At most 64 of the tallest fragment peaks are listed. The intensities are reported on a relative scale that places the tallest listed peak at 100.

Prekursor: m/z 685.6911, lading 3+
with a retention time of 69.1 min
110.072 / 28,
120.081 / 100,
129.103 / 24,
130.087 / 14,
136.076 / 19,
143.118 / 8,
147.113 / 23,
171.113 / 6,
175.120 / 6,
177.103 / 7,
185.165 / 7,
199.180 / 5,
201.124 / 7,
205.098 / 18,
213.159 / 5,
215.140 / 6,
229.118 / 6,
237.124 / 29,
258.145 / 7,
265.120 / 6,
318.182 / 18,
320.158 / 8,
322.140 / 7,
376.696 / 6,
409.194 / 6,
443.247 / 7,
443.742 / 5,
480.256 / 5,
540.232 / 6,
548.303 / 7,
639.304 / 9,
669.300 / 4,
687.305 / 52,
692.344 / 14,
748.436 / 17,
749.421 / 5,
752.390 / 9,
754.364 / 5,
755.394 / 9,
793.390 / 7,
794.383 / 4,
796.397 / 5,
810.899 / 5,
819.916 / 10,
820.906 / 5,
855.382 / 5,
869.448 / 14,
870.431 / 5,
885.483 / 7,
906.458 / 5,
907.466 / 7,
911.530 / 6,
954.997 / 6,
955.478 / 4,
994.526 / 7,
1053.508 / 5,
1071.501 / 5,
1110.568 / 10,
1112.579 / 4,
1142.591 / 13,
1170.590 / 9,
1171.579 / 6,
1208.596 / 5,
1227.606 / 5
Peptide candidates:
  FGIVEGLMTTVHSLTATQK with a sodium ion in place of a proton (+21.982 Da); the site is not settled: doubtful
  FGIVEGLMTTVHSITATQK plus a sodium ion in place of a proton (+21.982 Da), site not determined: doubtful
These differ only by I and L, which have the same mass.
Assigned peaks (first sequence): 110.072 immonium H; 120.081 immonium F; 129.103 y1-H2O+; 130.087 y1-NH3+; 143.118 internal GI-CO; 147.113 y1+; 171.113 internal GI; 177.103 a2+; 185.165 internal IV-CO; 201.124 internal TV; 205.098 b2+; 213.159 internal IV; 215.140 internal LT; 258.145 y2-NH3+; 318.182 b3+; 322.140 internal E[Cation:Na]GL; 443.247 y8++; 548.303 y5+; 819.916 y15++; 869.448 y16++; 885.483 y8+; 1053.508 b10-H2O+; 1142.591 a11+; 1170.590 b11+

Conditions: Digestion was done with trypsin. Fragmentation technique: HCD.